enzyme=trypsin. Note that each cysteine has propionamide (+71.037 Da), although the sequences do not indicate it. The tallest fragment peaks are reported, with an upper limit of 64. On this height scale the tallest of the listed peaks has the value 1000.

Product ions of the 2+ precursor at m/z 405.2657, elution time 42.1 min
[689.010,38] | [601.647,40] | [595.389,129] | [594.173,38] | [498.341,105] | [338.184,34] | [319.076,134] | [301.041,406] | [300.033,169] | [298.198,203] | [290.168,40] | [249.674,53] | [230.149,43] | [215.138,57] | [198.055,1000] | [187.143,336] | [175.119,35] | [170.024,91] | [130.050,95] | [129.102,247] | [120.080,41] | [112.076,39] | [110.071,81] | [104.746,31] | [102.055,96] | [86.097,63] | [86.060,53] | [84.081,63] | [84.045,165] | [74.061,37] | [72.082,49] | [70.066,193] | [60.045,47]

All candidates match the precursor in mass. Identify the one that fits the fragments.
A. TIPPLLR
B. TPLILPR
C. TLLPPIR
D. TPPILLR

A, which is TIPPLLR. Matches among the b and y ions: 6 for A, 3 for B, 4 for C and 1 for D.

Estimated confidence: 0.95
What each peak is: 70.066 [P immonium] | 74.061 [a1] | 86.097 [L/I immonium] | 175.119 [y1] | 187.143 [a2] | 215.138 [b2] | 249.674 [y4++] | 298.198 [y5++] | 498.341 [y4] | 595.389 [y5]